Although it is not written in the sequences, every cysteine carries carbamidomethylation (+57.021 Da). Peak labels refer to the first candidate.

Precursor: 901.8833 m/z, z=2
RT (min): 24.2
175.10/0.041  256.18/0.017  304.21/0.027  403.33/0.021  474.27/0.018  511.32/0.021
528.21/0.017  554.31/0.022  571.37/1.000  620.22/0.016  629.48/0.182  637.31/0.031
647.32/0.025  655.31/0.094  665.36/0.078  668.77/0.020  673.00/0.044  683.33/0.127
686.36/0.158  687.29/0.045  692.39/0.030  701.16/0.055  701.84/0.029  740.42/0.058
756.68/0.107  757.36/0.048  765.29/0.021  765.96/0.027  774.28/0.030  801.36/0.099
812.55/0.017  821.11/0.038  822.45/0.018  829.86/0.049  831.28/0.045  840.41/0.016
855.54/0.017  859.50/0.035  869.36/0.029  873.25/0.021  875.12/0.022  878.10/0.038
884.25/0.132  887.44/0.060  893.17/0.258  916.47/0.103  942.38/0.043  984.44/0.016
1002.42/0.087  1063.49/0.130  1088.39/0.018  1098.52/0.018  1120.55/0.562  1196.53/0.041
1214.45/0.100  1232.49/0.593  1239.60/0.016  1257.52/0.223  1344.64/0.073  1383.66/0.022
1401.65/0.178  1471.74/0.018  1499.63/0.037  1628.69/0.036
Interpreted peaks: 175.10 [y1 +R]; 304.21 [y2 +E]; 403.33 [y3 +V]; 474.27 [y4 +A]; 571.37 [y5 +P]; 686.36 [y6 +D]; 801.36 [y7 +D]; 916.47 [y8 +D]; 1063.49 [y9 +F]; 1120.55 [y10 +G]; 1257.52 [y11 +H]; 629.48 [y11++]; 1344.64 [y12 +S]; 673.00 [y12++]; 1401.65 [y13 +G]; 765.29 [y14++ +Q]; 829.86 [y15++ +E]; 683.33 [b7]; 740.42 [b8 +G]; 887.44 [b9 +F]; 1002.42 [b10 +D]; 1232.49 [b12 +DD]; 1499.63 [b15 +PAV]; 1628.69 [b16 +E]; 554.31 [y5-NH3]; 1239.60 [y11-H2O]; 256.18 [b3-H2O]; 528.21 [b6-H2O]; 665.36 [b7-H2O]; 869.36 [b9-H2O]; 984.44 [b10-H2O]; 1214.45 [b12-H2O]; 655.31 [a7]; 859.50 [a9]; 893.17 [precursor-H2O++]; 687.29 [y6 isotope]
Top hit: GSEQGSHGFDDDPAVER
Assignment confidence: 99%
Lower-ranked matches: n/a
Chemical formula: C73H107N23O31; Calculated mass: 1801.7503 Da; Precursor mass error: +0.9 ppm; Backbone bonds with an ion: 15 of 16

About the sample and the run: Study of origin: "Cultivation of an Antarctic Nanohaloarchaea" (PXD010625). Sample conditions: run type: fraction series; organism: Candidatus Nanohaloarchaeum antarcticus with Halorubrum lacusprofundi (enrichment co-culture); material: cells (whole cell protein extract); extract: SDS-PAGE gel slice, in-gel trypsin digest; fraction: gel slice below 52 kDa. The protease here was trypsin. The spectra were recorded on Orbitrap Fusion Lumos. Low-resolution MS/MS; allow 0.5 m/z on fragment masses.